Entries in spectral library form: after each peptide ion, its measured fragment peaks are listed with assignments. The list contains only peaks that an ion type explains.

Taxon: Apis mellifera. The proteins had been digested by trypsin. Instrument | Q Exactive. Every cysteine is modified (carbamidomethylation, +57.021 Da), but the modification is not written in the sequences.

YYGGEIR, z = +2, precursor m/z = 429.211
-----
	136.076 ... 100 <imm(Y)>
	158.092 ... 5 <y1-17>
	175.119 ... 19 <y1>
	244.092 ... 8 <internal-GGE>
	271.176 ... 6 <y2-17>
	288.202 ... 23 <y2>
	299.138 ... 25 <a2>
	417.245 ... 5 <y3>
	474.270 ... 4 <y4>
	514.263 ... 4 <y5-17>
	531.287 ... 68 <y5>
	694.350 ... 37 <y6>
-----
Match probability: 99%